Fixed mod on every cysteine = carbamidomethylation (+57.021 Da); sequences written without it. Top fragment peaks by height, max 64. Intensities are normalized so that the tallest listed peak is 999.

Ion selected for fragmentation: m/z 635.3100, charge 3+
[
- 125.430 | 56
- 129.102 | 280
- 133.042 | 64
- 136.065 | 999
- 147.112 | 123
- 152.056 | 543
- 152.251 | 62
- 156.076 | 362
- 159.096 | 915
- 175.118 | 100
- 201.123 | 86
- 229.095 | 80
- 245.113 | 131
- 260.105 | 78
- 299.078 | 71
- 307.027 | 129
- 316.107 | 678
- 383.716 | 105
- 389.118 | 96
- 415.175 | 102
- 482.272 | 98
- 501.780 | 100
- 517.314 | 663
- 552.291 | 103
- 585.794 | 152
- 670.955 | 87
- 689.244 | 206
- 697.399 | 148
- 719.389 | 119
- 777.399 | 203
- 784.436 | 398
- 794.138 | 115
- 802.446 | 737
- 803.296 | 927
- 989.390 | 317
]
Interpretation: KGIAFPTSISVNNCVCH (prob. 99%)
Formula: C81H130N24O25S2
Monoisotopic mass: 1902.9080 Da
Matched intensity: 52%
Bonds covered: 9 of 16
Protein match: Proliferation-associated protein 2G4 (PA2G4, Q9UQ80)
Residues: 72-88
Cleavage: one end was not made by the enzyme
Ions assigned:
| m/z | ion |
|---|---|
| 156.08 | y1 |
| 316.11 | y2 |
| 415.18 | y3 |
| 689.24 | y5 |
| 803.30 | y6 |
| 989.39 | y8 |
| 517.31 | b5 |
| 802.45 | b8 |
| 501.78 | b10++ |
| 697.40 | b7-H2O |
| 784.44 | b8-H2O |
| 201.12 | int SI |
| 260.11 | int CV |
| 133.04 | immonium C(cam) |

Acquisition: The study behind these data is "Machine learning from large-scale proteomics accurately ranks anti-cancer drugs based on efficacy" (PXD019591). The sample is from Homo sapiens. Experimental condition: material: cancer cell line. enzyme=trypsin. The measurements were made on Q Exactive Plus.